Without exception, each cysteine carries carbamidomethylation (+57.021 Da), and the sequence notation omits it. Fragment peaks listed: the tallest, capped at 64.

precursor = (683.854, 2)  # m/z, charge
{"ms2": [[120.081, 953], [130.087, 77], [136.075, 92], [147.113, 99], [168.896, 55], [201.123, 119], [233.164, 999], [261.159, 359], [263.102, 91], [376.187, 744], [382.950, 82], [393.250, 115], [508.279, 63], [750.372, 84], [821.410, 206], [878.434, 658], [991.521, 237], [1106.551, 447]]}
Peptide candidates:
1) LFDLGANQDFVK | almost certain, 99%
Modifications: none; Chemical formula: C63H95N15O19; Intensity explained: 94%; Bond coverage: 8 of 11; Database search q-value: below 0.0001; From protein: Clathrin heavy chain (CHC, B8C8U9); Location: 820-831; Precursor neutral mass: 1365.693 Da; Order not fixed by the main ion series: L1-F2, N7-Q8, F10-V11
Annotated peaks: 120.081: imm(F) | 130.087: y1-NH3 | 147.113: y1 | 233.164: a2 | 261.159: b2 | 263.102: int. FD | 376.187: b3 | 393.250: y3 | 508.279: y4 | 750.372: y6 | 821.410: y7 | 878.434: y8 | 991.521: y9 | 1106.551: y10

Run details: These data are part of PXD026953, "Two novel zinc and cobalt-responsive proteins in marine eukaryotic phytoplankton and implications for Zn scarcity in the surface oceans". Sample details: organism: Thalassiosira pseudonana; strain: CCMP1335; material: whole cells; treatment: zinc added (no cobalt); time: log phase; medium: EDTA-buffered trace metal seawater medium. Digestion: trypsin. Mass spectrometer used: Q Exactive.